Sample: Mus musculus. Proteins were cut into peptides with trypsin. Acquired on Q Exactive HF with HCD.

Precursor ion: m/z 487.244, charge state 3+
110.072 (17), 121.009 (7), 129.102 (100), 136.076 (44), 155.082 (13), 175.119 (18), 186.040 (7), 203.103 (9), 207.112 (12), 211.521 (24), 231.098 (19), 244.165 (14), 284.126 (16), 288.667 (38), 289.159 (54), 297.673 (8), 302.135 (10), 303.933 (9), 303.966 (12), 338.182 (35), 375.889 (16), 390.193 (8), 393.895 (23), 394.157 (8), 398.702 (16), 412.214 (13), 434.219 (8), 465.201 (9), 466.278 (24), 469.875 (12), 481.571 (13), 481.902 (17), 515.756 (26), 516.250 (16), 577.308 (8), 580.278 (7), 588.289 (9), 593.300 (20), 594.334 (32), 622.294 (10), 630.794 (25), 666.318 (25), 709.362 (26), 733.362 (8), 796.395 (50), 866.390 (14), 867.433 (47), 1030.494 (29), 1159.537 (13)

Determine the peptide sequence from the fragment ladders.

The neutral mass is 1458.710 Da for the 3+ precursor at m/z 487.244.

Starting from water plus a proton (19.018), the y series reads from the C-terminus:
y1 175.119: +156.101 = R
y2 338.182: +163.063 = Y
y3 466.278: +128.096 = K
y4 594.334: +128.056 = Q
y5 709.362: +115.028 = D
y6 796.395: +87.033 = S
y7 867.433: +71.038 = A
y8 1030.494: +163.061 = Y
y9 1159.537: +129.043 = E
What remains between the final y ion and the whole peptide (MH+)? 300.18 = residues not identified by this step

From the N-terminus, the b series, with one proton (1.007) as its origin:
b(n) 593.300: +592.293 = residues not identified by this step
b(n) 866.390: +273.090 = residues not identified by this step

Putting the steps together: [300.18]EYASDQKYR. This is not a full sequence.

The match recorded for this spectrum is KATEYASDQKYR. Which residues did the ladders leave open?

The gap of 300.18 is KAT, calculated 300.180.
The peptide's calculated mass is 1458.710 Da.

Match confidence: 99%
Fragment matches: 136.076 -> imm(Y), 175.119 -> y(1), 203.103 -> internal-TE-CO, 231.098 -> internal-TE, 284.126 -> internal-ATE-H2O, 289.159 -> y(4)-NH3^2, 297.673 -> y(4)^2, 302.135 -> internal-ATE, 338.182 -> y(2), 390.193 -> y(6)-NH3^2, 398.702 -> y(6)^2, 412.214 -> b(4)-H2O, 434.219 -> y(7)^2, 465.201 -> internal-ATEY, 466.278 -> y(3), 481.571 -> prec-NH3^3, 481.902 -> prec-NH3^3 isotope, 515.756 -> y(8)^2, 577.308 -> y(4)-NH3, 580.278 -> y(9)^2, 593.300 -> b(5), 594.334 -> y(4), 622.294 -> y(10)-NH3^2, 630.794 -> y(10)^2, 666.318 -> y(11)^2, 709.362 -> y(5), 733.362 -> b(7)-H2O, 796.395 -> y(6), 866.390 -> b(8), 867.433 -> y(7), 1030.494 -> y(8), 1159.537 -> y(9)